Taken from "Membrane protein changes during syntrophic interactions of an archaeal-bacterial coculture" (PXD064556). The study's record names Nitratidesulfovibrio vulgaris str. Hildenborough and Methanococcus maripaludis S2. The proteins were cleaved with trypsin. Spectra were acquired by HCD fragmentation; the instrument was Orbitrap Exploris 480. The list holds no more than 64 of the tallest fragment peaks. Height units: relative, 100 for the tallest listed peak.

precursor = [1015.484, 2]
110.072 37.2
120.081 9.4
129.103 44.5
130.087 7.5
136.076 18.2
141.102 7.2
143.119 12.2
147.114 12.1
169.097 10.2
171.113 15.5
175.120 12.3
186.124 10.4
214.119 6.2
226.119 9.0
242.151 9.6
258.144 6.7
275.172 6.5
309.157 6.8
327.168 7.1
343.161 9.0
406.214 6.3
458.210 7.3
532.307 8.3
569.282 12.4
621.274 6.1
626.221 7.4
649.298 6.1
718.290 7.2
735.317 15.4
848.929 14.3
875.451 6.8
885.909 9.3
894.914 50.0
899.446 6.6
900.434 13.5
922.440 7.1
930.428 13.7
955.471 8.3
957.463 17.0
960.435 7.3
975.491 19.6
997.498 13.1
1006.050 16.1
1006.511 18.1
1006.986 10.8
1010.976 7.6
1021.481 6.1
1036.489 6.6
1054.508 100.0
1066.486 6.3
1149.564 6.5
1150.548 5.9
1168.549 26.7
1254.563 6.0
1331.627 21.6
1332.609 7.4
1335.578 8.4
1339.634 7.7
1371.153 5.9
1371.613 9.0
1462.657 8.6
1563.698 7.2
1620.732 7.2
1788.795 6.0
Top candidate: GIAPAGTMYNPGPSFYMQK
Estimated probability: 99%
Close rivals: -
Molecular formula: C92H136N22O26S2
Calculated monoisotopic mass: 2028.9438 Da
Matched intensity: 63%
Backbone bonds with an ion: 14 of 18
From protein: Fructose-1,6-bisphosphatase (glpX, Q72BU5)
Precursor neutral mass: 2028.953 Da
Cleavage: one end was not made by the enzyme
Residues the ladder does not order: G1-I2, P4-A5, P13-F15
Peaks accounted for: 147.114 is y1 +K; 275.172 is y2 +Q; 406.214 is y3 +M; 569.282 is y4 +Y; 900.434 is y7 +PSF; 957.463 is y8 +G; 1054.508 is y9 +P; 1168.549 is y10 +N; 1331.627 is y11 +Y; 1462.657 is y12 +M; 1563.698 is y13 +T; 1620.732 is y14 +G; 1788.795 is y16 +PA; 894.914 is y16^2; 930.428 is y17^2 +A; 171.113 is b2 +GI; 242.151 is b3 +A; 129.103 is y1-H2O; 130.087 is y1-NH3; 258.144 is y2-NH3; 1036.489 is y9-H2O; 1150.548 is y10-H2O; 885.909 is y16-H2O^2; 143.119 is a2; 1006.986 is prec-NH3^2; 141.102 is internal-AP-CO; 169.097 is internal-AP; 226.119 is internal-PAG; 327.168 is internal-PAGT; 458.210 is internal-PAGTM; 621.274 is internal-PAGTMY; 649.298 is internal-PGPSFY; 120.081 is imm(F); 136.076 is imm(Y)